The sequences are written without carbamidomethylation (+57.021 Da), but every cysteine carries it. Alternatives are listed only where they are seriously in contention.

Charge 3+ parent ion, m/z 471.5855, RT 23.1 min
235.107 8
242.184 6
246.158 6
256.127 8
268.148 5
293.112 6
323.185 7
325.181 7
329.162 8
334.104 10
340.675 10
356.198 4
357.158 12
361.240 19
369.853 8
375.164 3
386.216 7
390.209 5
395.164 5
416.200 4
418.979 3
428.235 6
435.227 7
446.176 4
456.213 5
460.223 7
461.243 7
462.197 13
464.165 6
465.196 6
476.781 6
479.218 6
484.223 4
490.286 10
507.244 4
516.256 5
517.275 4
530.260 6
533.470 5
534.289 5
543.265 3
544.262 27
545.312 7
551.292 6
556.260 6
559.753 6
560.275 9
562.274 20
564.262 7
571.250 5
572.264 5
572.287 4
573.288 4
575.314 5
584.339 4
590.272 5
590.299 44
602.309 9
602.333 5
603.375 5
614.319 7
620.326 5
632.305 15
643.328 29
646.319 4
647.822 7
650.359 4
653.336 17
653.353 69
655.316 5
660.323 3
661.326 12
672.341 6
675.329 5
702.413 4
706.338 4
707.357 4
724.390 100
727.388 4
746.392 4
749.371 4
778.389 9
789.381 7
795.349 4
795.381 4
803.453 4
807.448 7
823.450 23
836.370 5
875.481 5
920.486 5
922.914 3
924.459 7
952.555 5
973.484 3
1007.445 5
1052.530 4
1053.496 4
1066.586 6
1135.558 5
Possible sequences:
  KSMDKVAYETLK - 0.99
Modifications: none; Molecular formula: C62H105N15O20S; Monoisotopic mass: 1411.7381 Da; Precursor mass error: -2.4 ppm; Share of listed intensity explained: 37%; Backbone bonds with an ion: 7 of 11; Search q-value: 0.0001; Species: Flavobacterium johnsoniae; Order not shown by the fragments: K1-M3, T10-K12
Matched peaks: 329.162 = b3-H2O, 356.198 = y9^3+, 361.240 = y3, 462.197 = b4, 465.196 = int(AYET), 490.286 = y4, 507.244 = int(YETL), 572.287 = b5-H2O, 590.299 = b5, 653.353 = y5, 672.341 = b6-NH3, 707.357 = y6-NH3, 724.390 = y6, 823.450 = y7, 1066.586 = y9, 1135.558 = b10-H2O

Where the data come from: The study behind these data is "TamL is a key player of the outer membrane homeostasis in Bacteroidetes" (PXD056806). The sample was sourced from Flavobacterium johnsoniae. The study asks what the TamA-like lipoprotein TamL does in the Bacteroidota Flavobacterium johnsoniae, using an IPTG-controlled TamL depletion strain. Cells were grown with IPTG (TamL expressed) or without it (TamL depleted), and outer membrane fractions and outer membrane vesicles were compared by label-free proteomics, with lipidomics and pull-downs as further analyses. Experimental condition: medium: CYE medium. Digested with trypsin. MS instrument: timsTOF Pro.